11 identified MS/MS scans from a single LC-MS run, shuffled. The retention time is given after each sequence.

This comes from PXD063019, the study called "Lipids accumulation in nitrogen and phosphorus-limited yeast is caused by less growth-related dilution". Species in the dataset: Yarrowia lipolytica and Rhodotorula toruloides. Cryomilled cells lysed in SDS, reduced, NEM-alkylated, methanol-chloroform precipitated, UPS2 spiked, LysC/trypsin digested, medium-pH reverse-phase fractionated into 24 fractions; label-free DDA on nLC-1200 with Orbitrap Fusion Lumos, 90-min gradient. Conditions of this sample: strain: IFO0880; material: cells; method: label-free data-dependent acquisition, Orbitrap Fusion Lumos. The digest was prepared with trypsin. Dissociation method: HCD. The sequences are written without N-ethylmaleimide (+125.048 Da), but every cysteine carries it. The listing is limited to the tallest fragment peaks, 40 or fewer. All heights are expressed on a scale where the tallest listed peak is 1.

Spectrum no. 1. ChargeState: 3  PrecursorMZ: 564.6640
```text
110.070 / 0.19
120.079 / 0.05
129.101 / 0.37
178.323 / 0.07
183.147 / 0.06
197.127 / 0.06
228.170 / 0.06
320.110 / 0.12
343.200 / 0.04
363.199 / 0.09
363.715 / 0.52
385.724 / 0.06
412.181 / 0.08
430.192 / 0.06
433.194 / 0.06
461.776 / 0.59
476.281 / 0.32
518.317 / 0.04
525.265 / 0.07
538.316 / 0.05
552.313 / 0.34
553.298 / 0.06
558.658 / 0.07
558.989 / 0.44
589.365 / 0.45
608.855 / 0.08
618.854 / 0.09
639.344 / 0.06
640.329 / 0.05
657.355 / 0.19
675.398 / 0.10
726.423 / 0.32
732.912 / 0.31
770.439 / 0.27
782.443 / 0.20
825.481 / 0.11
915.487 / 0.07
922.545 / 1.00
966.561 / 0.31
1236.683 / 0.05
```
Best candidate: KVDLNSIPVHILTSR
P(correct): 99%
Fragment ions: y3 (363.199), y4 (476.281), y5 (589.365), y6 (726.423), y6++ (363.715), y8 (922.545), y8++ (461.776), y9++ (518.317), y11++ (618.854), y12++ (675.398), y13++ (732.912), y14++ (782.443), b2 (228.170), b3 (343.200), b6 (657.355), b7 (770.439), b7++ (385.724), b9 (966.561), b10++ (552.313), b11++ (608.855), b5-NH3 (553.298), b6-H2O (639.344), b6-NH3 (640.329), p-H2O+++ (558.658), p-NH3+++ (558.989), int. PV (197.127), int. DLNS (430.192), immonium H (110.070)
Elution time: 66.5 minutes

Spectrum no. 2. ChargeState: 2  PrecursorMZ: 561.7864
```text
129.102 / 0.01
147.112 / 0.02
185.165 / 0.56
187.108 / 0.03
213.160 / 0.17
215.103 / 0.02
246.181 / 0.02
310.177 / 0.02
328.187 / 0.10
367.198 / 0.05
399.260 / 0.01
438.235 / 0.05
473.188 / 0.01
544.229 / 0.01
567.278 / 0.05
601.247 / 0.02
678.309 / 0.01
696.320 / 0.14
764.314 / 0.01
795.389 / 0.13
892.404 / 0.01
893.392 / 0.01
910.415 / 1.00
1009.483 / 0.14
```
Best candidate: LVDVEEAGYK
P(correct): 99%
Fragment ions: y1 (147.112), y2 (310.177), y3 (367.198), y4 (438.235), y5 (567.278), y6 (696.320), y7 (795.389), y8 (910.415), y9 (1009.483), b2 (213.160), b3 (328.187), y1-H2O (129.102), y6-H2O (678.309), y8-H2O (892.404), y8-NH3 (893.392), a2 (185.165), int. VD-CO (187.108), int. VD (215.103), int. DVEE (473.188)
Elution time: 38.6 minutes

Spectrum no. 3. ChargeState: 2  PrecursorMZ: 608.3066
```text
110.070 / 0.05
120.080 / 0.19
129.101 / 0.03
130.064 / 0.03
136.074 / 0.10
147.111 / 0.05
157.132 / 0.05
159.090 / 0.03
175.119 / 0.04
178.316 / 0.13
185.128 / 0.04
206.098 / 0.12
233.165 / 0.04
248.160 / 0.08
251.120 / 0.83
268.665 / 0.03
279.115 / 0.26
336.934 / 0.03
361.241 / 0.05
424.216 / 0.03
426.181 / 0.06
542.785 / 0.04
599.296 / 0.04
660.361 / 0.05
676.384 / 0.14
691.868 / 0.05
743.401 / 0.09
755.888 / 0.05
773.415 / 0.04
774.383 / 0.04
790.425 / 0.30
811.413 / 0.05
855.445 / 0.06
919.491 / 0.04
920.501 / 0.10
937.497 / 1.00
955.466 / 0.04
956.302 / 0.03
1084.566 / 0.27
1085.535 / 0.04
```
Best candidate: MFFNSDLLTK
P(correct): 99%
Fragment ions: y1 (147.111), y2 (248.160), y3 (361.241), y6 (676.384), y7 (790.425), y8 (937.497), y9 (1084.566), y9++ (542.785), b2 (279.115), b3 (426.181), y1-H2O (129.101), y8-H2O (919.491), a2 (251.120), p-H2O++ (599.296), immonium F (120.080)
Elution time: 73.2 minutes

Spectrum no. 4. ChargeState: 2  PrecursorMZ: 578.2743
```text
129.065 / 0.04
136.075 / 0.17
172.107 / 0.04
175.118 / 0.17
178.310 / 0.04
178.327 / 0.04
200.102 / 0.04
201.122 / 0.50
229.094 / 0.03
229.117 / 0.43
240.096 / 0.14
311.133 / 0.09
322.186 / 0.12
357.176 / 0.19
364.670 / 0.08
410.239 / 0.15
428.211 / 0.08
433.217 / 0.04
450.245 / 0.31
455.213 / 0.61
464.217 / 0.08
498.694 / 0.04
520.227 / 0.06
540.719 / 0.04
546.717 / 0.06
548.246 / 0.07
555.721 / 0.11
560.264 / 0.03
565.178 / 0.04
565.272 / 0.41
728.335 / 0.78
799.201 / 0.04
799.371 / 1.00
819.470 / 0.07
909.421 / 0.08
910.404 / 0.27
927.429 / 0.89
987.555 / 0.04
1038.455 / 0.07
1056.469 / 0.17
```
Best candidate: VEQAYDQFR
P(correct): 99%
Fragment ions: y1 (175.118), y2 (322.186), y3 (450.245), y4 (565.272), y5 (728.335), y5++ (364.670), y6 (799.371), y7 (927.429), y7++ (464.217), y8 (1056.469), b2 (229.117), b3 (357.176), b4 (428.211), y3-NH3 (433.217), y4-NH3 (548.246), y7-H2O (909.421), y7-NH3 (910.404), y7-H2O++ (455.213), y8-H2O (1038.455), y8-NH3++ (520.227), a2 (201.122), int. QA-CO (172.107), int. QA (200.102), immonium Y (136.075)
Elution time: 33.7 minutes

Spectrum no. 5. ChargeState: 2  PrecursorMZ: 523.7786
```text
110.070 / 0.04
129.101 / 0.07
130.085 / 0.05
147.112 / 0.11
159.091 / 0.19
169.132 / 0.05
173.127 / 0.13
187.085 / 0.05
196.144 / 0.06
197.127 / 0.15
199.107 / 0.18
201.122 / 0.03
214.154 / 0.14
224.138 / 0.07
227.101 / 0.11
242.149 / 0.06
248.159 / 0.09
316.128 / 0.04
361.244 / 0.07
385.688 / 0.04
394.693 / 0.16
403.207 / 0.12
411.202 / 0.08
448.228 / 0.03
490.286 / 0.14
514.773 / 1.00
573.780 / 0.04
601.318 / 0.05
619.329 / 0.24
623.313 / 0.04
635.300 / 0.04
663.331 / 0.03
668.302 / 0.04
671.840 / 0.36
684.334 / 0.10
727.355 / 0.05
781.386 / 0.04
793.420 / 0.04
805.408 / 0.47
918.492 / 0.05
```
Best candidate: QLWEELTK
P(correct): 99%
Fragment ions: y1 (147.112), y2 (248.159), y3 (361.244), y4 (490.286), y5 (619.329), y6 (805.408), y6++ (403.207), y7 (918.492), b2 (242.149), y1-H2O (129.101), y1-NH3 (130.085), y5-H2O (601.318), y6-NH3++ (394.693), b2-H2O (224.138), b3-NH3 (411.202), b5-H2O (668.302), b6-H2O (781.386), a2 (214.154), p-H2O++ (514.773), int. WE (316.128), immonium W (159.091)
Elution time: 58.0 minutes

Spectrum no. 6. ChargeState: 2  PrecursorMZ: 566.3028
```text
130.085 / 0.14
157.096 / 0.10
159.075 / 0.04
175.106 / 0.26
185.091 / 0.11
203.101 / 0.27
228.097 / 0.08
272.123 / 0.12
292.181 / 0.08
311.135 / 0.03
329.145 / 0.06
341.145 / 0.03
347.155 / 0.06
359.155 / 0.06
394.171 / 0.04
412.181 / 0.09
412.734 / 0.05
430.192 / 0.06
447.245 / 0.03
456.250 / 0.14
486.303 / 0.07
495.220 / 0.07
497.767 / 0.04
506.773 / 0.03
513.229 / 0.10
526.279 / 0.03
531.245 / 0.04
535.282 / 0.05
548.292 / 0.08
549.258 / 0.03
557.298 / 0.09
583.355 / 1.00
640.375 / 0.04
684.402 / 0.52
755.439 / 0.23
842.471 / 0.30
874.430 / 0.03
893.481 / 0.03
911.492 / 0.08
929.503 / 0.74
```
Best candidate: TTSSATPPTLR
P(correct): 99%
Fragment ions: y4 (486.303), y5 (583.355), y5++ (292.181), y6 (684.402), y7 (755.439), y8 (842.471), y9 (929.503), b2 (203.101), y8-H2O++ (412.734), y9-H2O (911.492), y9-H2O++ (456.250), y10-H2O++ (506.773), b2-H2O (185.091), b3-H2O (272.123), b4-H2O (359.155), b5-H2O (430.192), b6-H2O (531.245), a2 (175.106), p-H2O++ (557.298), int. SA (159.075), int. TSSA (347.155)
Elution time: 29.0 minutes

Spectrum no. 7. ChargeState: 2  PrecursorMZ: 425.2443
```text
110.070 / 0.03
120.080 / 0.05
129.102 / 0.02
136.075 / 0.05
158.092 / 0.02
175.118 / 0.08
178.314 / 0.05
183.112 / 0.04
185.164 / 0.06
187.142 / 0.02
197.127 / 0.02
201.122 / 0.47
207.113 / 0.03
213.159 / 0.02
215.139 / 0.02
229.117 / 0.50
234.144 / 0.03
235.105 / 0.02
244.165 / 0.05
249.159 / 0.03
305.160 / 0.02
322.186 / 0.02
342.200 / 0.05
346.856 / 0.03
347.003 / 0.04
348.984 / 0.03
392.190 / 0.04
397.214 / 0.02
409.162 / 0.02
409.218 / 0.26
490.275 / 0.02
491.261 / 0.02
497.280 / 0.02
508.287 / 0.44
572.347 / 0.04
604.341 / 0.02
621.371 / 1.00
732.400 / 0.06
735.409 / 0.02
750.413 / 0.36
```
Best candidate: VEIVSFR
P(correct): 99%
Fragment ions: y1 (175.118), y2 (322.186), y3 (409.218), y4 (508.287), y5 (621.371), y6 (750.413), b2 (229.117), b3 (342.200), y1-NH3 (158.092), y2-NH3 (305.160), y3-NH3 (392.190), y4-H2O (490.275), y4-NH3 (491.261), y5-NH3 (604.341), y6-H2O (732.400), a2 (201.122), int. IV-CO (185.164), int. SF-CO (207.113), int. IV (213.159), int. SF (235.105), immonium F (120.080)
Elution time: 50.7 minutes

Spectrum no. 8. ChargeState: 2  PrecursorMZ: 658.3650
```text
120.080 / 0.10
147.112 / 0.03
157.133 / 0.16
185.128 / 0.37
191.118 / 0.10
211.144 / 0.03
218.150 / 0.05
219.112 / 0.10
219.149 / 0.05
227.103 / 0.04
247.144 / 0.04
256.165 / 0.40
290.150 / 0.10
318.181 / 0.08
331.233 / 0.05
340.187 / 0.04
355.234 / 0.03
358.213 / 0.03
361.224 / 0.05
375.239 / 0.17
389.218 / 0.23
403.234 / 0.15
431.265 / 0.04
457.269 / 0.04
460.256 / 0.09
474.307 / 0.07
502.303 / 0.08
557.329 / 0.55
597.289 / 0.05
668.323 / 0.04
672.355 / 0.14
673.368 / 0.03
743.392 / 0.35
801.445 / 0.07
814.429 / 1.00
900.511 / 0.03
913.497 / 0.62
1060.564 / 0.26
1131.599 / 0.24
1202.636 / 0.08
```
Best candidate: IAAFVAADPELAK
P(correct): 99%
Fragment ions: y1 (147.112), y2 (218.150), y3 (331.233), y5 (557.329), y6 (672.355), y7 (743.392), y8 (814.429), y9 (913.497), y10 (1060.564), y11 (1131.599), y12 (1202.636), b2 (185.128), b3 (256.165), b4 (403.234), b5 (502.303), a2 (157.133), a4 (375.239), a5 (474.307), int. AF-CO (191.118), int. AF (219.112), int. FV-CO (219.149), int. PE (227.103), int. FV (247.144), int. AAF (290.150), int. AFV (318.181), int. PEL (340.187), int. AAFV (389.218), immonium F (120.080)
Elution time: 60.8 minutes

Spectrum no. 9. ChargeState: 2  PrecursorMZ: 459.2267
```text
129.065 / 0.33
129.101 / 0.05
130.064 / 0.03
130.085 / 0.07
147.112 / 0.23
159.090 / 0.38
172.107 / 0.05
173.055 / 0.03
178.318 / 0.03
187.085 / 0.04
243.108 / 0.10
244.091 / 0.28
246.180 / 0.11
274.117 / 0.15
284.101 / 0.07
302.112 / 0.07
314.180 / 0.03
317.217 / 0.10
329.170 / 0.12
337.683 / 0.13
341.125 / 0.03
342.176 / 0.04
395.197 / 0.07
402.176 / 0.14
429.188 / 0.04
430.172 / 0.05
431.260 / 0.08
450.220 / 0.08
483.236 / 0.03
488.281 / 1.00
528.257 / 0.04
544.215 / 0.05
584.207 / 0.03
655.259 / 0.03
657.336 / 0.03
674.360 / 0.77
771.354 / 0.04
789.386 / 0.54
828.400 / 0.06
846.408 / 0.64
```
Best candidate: AGDWGNAVK
P(correct): 99%
Fragment ions: y1 (147.112), y2 (246.180), y3 (317.217), y4 (431.260), y5 (488.281), y6 (674.360), y6++ (337.683), y7 (789.386), y7++ (395.197), y8 (846.408), b2 (129.065), b3 (244.091), b4 (430.172), y1-H2O (129.101), y1-NH3 (130.085), y6-NH3 (657.336), y6-NH3++ (329.170), y8-H2O (828.400), b6-NH3 (584.207), a4 (402.176), p-H2O++ (450.220), int. GD (173.055), int. GNA (243.108), int. DW-CO (274.117), int. DW (302.112), int. GNAV (342.176), int. WGNA (429.188), immonium W (159.090)
Elution time: 27.9 minutes

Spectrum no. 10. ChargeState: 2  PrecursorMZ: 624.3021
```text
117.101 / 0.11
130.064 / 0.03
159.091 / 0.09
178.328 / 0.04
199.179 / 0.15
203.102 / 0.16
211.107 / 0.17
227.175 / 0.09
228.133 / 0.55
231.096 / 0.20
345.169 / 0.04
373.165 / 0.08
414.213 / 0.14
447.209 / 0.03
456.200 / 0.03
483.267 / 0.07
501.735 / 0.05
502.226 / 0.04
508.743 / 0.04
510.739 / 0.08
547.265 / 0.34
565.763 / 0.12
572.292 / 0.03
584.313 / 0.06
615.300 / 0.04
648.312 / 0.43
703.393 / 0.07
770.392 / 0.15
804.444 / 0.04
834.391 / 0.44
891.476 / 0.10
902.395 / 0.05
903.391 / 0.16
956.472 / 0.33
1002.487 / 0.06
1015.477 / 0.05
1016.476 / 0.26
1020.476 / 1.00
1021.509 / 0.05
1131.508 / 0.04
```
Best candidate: VQWWTPM[Oxidation]QR
P(correct): 99%
Fragment ions: y4 (547.265), y5 (648.312), y6 (834.391), y7 (1020.476), y7++ (510.739), b2 (228.133), b3 (414.213), y4-CH4SO (483.267), y5-CH4SO (584.313), y6-CH4SO (770.392), y7-CH4SO (956.472), y7-H2O++ (501.735), y7-NH3++ (502.226), y8-NH3 (1131.508), y8-H2O++ (565.763), b2-NH3 (211.107), p-H2O++ (615.300), int. WW-CO (345.169), int. WW (373.165), immonium W (159.091)
Elution time: 54.2 minutes

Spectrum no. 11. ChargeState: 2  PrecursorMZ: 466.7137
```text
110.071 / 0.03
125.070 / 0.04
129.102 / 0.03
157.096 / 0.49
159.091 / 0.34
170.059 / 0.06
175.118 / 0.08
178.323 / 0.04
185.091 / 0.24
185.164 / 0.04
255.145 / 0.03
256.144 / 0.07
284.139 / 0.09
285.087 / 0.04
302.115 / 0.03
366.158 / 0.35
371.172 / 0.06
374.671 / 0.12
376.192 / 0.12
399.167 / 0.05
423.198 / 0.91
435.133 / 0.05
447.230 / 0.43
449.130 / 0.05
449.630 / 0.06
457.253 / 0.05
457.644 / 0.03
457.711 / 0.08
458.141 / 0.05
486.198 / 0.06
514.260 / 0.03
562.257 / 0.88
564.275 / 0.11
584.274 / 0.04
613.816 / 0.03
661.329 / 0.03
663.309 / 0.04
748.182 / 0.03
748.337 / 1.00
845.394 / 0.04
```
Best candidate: SPWDASNR
P(correct): 99%
Fragment ions: y1 (175.118), y3 (376.192), y4 (447.230), y5 (562.257), y6 (748.337), y6++ (374.671), y7 (845.394), y7++ (423.198), b2 (185.091), b3 (371.172), b4 (486.198), y6-NH3++ (366.158), a2 (157.096), p-H2O++ (457.711), int. PW-CO (256.144), int. PW (284.139), int. WD (302.115), int. PWD (399.167), immonium W (159.091)
Elution time: 26.8 minutes